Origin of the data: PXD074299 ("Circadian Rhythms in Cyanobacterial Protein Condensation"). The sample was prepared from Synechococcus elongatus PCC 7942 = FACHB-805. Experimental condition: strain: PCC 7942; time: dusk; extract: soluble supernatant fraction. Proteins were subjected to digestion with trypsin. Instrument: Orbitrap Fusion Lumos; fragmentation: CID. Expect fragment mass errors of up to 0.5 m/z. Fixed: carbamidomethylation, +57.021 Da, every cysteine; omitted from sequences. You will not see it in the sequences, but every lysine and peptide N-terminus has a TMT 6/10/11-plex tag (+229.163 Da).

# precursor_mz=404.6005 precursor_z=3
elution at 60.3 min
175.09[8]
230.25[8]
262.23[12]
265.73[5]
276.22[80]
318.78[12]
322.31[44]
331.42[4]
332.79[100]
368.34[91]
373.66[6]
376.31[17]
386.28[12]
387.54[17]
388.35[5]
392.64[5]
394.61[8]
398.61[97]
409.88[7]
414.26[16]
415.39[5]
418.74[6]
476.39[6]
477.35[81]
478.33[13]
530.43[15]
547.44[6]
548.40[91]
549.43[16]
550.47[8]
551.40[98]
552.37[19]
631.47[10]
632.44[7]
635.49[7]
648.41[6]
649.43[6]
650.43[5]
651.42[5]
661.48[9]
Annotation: 376.31 [y1 +K], 477.35 [y2 +T], 548.40 [y3 +A], 661.48 [y4 +L], 331.42 [y4^2], 414.26 [b2 +LA], 551.40 [b3 +H], 276.22 [b3^2], 332.79 [b4^2 +L], 368.34 [b5^2 +A], 418.74 [b6^2 +T], 530.43 [y3-H2O], 386.28 [a2], 398.61 [precursor-H2O^3], 415.39 [b2 13C], 478.33 [y2 13C], 549.43 [y3 13C], 552.37 [b3 13C]
Best match: LAHLATK
How sure: 0.99
Other contenders: n/a
PTMs: only the fixed ones
Elemental formula: C50[13C]8H100N12[15N]2O13
Monoisotopic mass: 1210.7803 Da
Share of listed intensity explained: 79%
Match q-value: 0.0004
Protein match: Signal recognition particle receptor FtsY (ftsY, Q31KB7)
Organism: Synechococcus elongatus
Neutral mass: 1210.780 Da